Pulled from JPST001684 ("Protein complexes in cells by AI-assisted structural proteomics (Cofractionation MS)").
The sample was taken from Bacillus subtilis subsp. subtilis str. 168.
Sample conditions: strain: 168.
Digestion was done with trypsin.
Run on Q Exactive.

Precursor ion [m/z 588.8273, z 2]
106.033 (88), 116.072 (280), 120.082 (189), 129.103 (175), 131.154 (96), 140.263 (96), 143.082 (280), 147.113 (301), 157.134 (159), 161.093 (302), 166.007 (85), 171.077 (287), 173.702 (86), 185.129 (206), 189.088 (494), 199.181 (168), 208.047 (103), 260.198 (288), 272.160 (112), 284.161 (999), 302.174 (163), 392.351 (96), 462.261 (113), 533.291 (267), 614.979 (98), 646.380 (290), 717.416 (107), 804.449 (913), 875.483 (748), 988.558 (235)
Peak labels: 147.113 = y1 | 260.198 = y2 | 462.261 = y4 | 533.291 = y5 | 646.380 = y6 | 717.416 = y7 | 804.449 = y8 | 875.483 = y9 | 189.088 = b2 | 302.174 = b3 | 129.103 = y1-H2O | 171.077 = b2-H2O | 284.161 = b3-H2O | 161.093 = a2 | 157.134 = LA-CO internal | 185.129 = LA internal | 272.160 = LAS internal
Assignment: STLASAIASDLK (prob. 0.99)
Modifications: none; Elemental formula: C50H89N13O19; Theoretical neutral mass: 1175.6398 Da; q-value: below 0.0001; Protein match: RsbT co-antagonist protein RsbRC (rsbRC, O31856); Measured neutral mass: 1175.640 Da; Residues whose order the peaks leave open: S1-T2, S9-D10